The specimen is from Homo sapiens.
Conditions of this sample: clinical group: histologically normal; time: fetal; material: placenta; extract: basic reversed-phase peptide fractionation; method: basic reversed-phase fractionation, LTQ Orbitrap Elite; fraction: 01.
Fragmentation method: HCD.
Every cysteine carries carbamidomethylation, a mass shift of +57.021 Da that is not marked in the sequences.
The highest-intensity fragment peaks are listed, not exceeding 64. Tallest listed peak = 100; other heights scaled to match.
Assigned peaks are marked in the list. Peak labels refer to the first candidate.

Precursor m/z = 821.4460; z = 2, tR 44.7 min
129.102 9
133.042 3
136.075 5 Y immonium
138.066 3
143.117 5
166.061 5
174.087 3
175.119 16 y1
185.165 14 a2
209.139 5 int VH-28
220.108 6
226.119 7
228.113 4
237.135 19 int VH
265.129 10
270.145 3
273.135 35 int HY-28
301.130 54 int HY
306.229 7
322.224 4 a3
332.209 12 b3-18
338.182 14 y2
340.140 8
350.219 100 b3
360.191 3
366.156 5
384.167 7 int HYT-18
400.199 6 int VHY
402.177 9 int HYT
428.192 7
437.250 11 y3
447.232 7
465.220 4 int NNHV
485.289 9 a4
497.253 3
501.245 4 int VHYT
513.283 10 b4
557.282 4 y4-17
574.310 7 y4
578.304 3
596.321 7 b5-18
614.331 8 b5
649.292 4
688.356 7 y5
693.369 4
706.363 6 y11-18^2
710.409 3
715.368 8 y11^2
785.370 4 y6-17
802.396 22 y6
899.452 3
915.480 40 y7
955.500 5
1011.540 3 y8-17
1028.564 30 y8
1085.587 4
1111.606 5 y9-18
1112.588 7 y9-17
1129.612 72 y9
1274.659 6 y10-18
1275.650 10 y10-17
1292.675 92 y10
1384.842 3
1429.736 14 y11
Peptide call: IVHYTILNNHVYR, 0.99
Modifications: none; Elemental formula: C76H116N22O19; Calculated monoisotopic mass: 1640.8787 Da; Precursor mass error: -0.8 ppm; Bonds covered: 11 of 12; Organism: Homo sapiens; Stretches of unproven order: I1-V2